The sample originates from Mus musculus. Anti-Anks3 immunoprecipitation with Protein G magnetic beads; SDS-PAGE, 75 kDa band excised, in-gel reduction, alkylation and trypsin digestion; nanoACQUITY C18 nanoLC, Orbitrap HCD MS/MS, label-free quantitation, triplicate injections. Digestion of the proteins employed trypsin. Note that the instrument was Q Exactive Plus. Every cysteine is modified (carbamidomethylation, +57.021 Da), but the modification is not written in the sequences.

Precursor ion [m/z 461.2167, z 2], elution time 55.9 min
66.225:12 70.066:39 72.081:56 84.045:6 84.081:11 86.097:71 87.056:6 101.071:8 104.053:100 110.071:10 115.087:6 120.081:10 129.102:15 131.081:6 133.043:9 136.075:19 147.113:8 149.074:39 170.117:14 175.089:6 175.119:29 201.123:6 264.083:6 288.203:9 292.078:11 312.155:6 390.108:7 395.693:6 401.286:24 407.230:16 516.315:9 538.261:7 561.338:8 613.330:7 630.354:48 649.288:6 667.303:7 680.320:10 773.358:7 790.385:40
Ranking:
  MCNDLLR - 99%
Precursor error: -2.1 ppm; Backbone bonds with an ion: 6 of 6; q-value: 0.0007; Species: Mus musculus; Stretches of unproven order: none
Assignments: 175.119: y1, 288.203: y2, 401.286: y3, 516.315: y4, 630.354: y5, 790.385: y6, 395.693: y6^2, 292.078: b2, 613.330: y5-NH3, 773.358: y6-NH3, 264.083: a2, 390.108: CND internal, 86.097: imm. L/I, 87.056: imm. N, 104.053: imm. M, 133.043: imm. C(cam)